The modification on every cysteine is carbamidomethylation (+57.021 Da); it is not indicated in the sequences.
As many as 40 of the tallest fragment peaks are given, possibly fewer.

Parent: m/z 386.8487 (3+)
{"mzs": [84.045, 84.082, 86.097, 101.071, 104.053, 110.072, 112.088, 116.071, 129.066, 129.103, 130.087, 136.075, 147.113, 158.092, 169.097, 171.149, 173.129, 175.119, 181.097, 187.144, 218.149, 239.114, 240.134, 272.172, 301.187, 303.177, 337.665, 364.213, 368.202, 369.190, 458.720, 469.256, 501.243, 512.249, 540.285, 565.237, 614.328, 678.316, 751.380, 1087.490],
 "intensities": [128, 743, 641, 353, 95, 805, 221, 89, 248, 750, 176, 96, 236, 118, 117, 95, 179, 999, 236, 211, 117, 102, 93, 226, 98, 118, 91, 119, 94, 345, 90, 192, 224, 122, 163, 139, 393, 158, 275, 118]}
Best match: AGNTHIDM[Oxidation]AGR (prob. 99%)
PTMs: oxidation on M8 | Precursor error: -0.4 ppm | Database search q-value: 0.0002 | From protein: D,D-dipeptide-binding periplasmic protein DdpA (ddpA1, A0ABY3YYQ5) | Species: Streptomyces rimosus
Matched peaks: immonium L/I 86.097; a2 101.071; immonium M 104.053; immonium H 110.072; immonium R-NH3 112.088; b2 129.066; y1-NH3 158.092; y1 175.119; y3 303.177; y8 2+ 458.720; y5-CH4SO 501.243; y5 565.237; y6-CH4SO 614.328; y6 678.316; y7-CH4SO 751.380; y10 1087.490

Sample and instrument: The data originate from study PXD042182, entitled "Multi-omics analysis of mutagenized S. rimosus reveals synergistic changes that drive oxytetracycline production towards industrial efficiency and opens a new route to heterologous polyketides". The sample originates from Streptomyces rimosus subsp. rimosus. Sample details: material: cells. Protein digestion was performed with trypsin. The peptides were measured on Q Exactive HF. Peaks come from MaxQuant's processed lists, in which most multiply charged fragments are given as 1+.